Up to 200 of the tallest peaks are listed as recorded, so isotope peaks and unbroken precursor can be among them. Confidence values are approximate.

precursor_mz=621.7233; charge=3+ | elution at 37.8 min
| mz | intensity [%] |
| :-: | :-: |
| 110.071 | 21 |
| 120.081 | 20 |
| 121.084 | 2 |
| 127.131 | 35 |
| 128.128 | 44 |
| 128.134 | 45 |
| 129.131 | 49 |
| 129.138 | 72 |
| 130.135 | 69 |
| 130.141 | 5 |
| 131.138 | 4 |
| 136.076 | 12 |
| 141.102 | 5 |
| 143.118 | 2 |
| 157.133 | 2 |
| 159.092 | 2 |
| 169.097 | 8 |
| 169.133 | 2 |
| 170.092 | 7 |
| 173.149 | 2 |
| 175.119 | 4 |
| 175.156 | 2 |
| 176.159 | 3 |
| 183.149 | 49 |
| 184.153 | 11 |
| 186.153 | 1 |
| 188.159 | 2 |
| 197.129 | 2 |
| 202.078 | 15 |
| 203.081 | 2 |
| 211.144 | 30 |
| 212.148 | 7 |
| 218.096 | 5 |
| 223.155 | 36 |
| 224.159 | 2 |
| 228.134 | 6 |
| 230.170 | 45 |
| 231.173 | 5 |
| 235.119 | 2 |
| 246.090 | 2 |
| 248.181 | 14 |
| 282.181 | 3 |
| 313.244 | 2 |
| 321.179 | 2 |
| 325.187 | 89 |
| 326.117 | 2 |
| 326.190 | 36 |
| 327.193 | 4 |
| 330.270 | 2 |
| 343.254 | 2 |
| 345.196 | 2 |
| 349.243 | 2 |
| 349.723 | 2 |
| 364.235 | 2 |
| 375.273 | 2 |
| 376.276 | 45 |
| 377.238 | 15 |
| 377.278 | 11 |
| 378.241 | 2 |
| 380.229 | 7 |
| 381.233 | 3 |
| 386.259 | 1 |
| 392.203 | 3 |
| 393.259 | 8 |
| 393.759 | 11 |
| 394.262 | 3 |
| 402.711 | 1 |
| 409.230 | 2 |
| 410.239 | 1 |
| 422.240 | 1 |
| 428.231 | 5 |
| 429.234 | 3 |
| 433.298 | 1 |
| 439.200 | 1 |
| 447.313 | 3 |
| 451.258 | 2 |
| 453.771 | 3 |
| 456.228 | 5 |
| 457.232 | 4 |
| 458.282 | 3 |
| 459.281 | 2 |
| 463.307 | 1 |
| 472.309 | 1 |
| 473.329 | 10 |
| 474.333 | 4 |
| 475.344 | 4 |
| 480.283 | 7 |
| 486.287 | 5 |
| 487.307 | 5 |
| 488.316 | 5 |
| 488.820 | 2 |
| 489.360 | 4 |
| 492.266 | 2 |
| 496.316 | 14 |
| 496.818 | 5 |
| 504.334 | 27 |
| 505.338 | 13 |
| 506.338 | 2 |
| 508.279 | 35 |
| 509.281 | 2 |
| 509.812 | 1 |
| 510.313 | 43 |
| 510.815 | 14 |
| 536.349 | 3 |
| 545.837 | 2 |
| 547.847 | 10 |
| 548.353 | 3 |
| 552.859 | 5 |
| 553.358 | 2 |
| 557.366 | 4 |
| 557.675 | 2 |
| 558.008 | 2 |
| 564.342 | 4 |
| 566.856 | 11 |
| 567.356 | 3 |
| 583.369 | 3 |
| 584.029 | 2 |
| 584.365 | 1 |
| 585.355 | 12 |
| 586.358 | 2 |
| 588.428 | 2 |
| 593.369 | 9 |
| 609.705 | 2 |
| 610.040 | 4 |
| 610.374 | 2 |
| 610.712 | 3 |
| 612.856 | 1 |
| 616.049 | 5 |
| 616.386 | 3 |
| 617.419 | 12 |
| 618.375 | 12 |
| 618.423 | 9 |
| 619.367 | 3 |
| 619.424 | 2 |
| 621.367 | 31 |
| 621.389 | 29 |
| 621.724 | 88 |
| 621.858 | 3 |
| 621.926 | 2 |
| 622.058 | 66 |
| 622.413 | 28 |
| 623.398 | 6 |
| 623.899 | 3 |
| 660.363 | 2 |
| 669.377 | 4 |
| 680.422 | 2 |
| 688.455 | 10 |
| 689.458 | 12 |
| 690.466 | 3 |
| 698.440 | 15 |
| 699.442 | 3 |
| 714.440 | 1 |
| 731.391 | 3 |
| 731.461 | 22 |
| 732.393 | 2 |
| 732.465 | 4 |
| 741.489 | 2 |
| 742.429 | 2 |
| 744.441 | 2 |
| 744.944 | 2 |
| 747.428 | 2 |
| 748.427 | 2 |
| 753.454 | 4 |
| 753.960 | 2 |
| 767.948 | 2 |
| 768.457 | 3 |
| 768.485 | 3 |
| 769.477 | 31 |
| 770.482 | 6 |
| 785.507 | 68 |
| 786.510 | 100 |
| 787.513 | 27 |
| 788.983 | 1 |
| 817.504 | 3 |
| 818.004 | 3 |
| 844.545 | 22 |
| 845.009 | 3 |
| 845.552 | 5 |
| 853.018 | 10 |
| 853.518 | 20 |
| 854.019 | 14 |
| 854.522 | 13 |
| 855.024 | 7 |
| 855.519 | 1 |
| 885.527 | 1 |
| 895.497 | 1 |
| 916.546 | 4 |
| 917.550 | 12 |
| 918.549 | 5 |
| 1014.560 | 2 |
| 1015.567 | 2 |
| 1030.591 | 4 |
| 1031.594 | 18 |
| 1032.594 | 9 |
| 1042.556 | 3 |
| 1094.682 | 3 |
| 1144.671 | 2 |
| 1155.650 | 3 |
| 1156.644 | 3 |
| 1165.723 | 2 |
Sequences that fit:
#1 (+229.16)-GAQVLAHLINQK(+229.16)L | very strong, 99%
Theoretical neutral mass: 1862.1507 Da | Precursor mass error: -1.4 ppm | Backbone bonds with an ion: 10 of 12 | Peptide ends: one end was not made by the enzyme
Fragment assignments:
- immonium H, 110.071
- reporter ion, 127.131
- reporter ion, 128.128
- reporter ion, 128.134
- reporter ion, 129.131
- reporter ion, 129.138
- reporter ion, 130.135
- reporter ion, 130.141
- reporter ion, 131.138
- cleaved tag, 230.170
- cleaved tag iso1, 231.173
- b7 2+, 453.771
- b3, 486.287
- y2, 489.360
- b8 2+, 510.313
- b8 2+ iso1, 510.815
- y7 2+, 547.847
- y7 2+ iso1, 548.353
- b9 2+, 566.856
- b9 2+ iso1, 567.356
- y8 2+, 583.369
- b4, 585.355
- b4 iso1, 586.358
- parent-NH3 3+, 616.049
- parent-NH3 3+ iso1, 616.386
- y3, 617.419
- y3 iso1, 618.423
- y3 iso2, 619.424
- parent 3+, 621.724
- parent 3+ iso1, 622.058
- b5, 698.440
- b5 iso1, 699.442
- y4-NH3, 714.440
- y4, 731.461
- y4 iso1, 732.465
- b6, 769.477
- b6 iso1, 770.482
- y12 2+, 788.983
- y5, 844.545
- y5 iso1, 845.552
- y7, 1094.682
- y8, 1165.723

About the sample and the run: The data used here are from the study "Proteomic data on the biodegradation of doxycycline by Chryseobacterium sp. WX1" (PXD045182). Source species: Chryseobacterium sp. P567. Cleavage enzyme: trypsin. MS/MS on Orbitrap Exploris 480, fragmentation by HCD.